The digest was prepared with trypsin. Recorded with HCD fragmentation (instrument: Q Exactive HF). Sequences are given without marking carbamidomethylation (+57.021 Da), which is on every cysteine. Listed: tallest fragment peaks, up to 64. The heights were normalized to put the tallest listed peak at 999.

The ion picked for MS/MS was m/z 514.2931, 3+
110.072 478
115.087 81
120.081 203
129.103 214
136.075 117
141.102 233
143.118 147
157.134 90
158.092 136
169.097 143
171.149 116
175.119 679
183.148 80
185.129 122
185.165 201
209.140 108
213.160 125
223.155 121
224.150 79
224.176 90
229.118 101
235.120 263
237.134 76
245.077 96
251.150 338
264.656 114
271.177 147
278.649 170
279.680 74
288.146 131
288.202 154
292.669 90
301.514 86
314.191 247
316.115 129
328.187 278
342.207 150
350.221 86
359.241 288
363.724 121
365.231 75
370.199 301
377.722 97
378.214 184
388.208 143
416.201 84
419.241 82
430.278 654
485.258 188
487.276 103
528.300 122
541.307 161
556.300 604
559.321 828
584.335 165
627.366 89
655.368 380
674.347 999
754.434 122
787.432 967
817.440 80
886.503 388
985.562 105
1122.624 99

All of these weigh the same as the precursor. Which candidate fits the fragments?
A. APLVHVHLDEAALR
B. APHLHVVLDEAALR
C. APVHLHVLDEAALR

Option: B; peptide: APHLHVVLDEAALR. Matches (b and y ions) = 11 for A, 18 for B and 14 for C.

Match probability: 0.99
Fragment ions: 110.072: H immonium, 141.102: a2, 157.134: int(AL-CO), 158.092: y1-NH3, 169.097: b2, 175.119: y1, 185.129: int(AL), 185.165: int(VL-CO), 209.140: int(HV-CO), 213.160: int(VL), 223.155: int(HL-CO), 229.118: int(LD), 235.120: int(PH), 237.134: int(HV), 245.077: int(DE), 251.150: int(HL), 271.177: y2-NH3, 278.649: b5++, 288.146: b3-H2O, 288.202: y2, 316.115: int(DEA), 328.187: b6++, 350.221: int(LHV), 359.241: y3, 377.722: b7++, 388.208: int(HLH), 419.241: b4, 430.278: y4, 487.276: int(HLHV), 541.307: y5-H2O, 556.300: b5, 559.321: y5, 584.335: int(PHLHV), 655.368: b6, 674.347: y6, 754.434: b7, 787.432: y7, 886.503: y8, 985.562: y9, 1122.624: y10